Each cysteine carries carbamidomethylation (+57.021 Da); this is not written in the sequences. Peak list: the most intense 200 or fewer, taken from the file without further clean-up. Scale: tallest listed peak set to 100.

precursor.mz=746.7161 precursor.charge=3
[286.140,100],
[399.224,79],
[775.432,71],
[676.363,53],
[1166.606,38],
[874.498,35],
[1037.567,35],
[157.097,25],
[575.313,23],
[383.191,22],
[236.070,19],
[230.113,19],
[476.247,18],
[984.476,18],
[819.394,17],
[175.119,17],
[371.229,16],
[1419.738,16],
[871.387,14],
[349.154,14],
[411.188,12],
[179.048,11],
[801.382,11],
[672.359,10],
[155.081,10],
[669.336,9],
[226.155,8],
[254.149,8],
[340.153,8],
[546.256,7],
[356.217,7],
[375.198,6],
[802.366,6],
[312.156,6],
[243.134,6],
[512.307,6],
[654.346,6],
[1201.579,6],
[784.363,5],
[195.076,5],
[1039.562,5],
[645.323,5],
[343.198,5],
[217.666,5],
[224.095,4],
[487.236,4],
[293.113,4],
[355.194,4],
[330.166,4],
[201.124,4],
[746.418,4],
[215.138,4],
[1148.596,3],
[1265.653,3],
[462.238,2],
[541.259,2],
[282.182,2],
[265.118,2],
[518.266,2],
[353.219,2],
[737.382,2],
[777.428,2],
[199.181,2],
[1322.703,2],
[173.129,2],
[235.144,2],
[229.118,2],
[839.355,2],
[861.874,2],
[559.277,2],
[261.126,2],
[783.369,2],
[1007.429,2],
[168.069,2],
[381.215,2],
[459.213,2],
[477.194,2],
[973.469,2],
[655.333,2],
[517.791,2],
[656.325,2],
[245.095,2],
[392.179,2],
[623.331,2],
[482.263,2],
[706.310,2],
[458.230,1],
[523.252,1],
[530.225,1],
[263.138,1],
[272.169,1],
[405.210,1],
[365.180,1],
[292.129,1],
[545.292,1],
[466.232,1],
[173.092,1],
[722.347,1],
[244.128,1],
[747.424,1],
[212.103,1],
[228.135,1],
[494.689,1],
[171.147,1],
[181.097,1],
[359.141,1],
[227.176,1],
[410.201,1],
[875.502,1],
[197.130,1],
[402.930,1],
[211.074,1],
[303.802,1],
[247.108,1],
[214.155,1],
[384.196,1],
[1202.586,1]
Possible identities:
1. TQLTDLM(+15.99)PGVEYVVTVTAER - 99%
Mods: oxidation on M7; Precursor mass error: +0.7 ppm; Explained intensity: 65%; Bond coverage: 16 of 19
Ions assigned: [(155.081, "int PG"), (157.097, "int GV"), (173.092, "int TA"), (173.129, "int VT-CO"), (175.119, "y1"), (197.130, "int LT-H2O"), (201.124, "int VT"), (212.103, "b2-H2O"), (215.138, "int LT"), (229.118, "int DL"), (230.113, "b2"), (235.144, "int YV-CO"), (245.095, "int M(+15.99)P"), (254.149, "int PGV"), (261.126, "int LM(+15.99)"), (263.138, "int YV"), (265.118, "int EY-CO"), (286.140, "int GVE"), (293.113, "int EY"), (312.156, "int LTD-H2O"), (330.166, "int LTD"), (343.198, "b3"), (375.198, "y3"), (383.191, "int PGVE"), (384.196, "int PGVE isotope"), (392.179, "int VEY"), (458.230, "y4-H2O"), (459.213, "y4-NH3"), (476.247, "y4"), (541.259, "b5-H2O"), (546.256, "int PGVEY"), (559.277, "b5"), (575.313, "y5"), (645.323, "int PGVEYV"), (654.346, "b6-H2O"), (655.333, "b6-NH3"), (672.359, "b6"), (676.363, "y6"), (775.432, "y7"), (801.382, "b7-H2O"), (802.366, "b7-NH3"), (819.394, "b7"), (874.498, "y8"), (875.502, "y8 isotope"), (973.469, "b9"), (1037.567, "y9"), (1148.596, "y10-H2O"), (1166.606, "y10"), (1201.579, "b11"), (1202.586, "b11 isotope"), (1322.703, "y12"), (1419.738, "y13")]

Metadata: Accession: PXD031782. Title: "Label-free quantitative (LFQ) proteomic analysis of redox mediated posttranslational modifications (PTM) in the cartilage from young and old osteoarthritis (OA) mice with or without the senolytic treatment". Origin (species): Mus musculus. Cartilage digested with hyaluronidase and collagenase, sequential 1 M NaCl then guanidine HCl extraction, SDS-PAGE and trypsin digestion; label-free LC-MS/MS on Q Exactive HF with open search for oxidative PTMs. Recorded for this sample: strain: C57BL/6; material: knee joint cartilage; health: osteoarthritis (anterior cruciate ligament transection). Digestion enzyme: trypsin. Analysis was carried out on Q Exactive HF.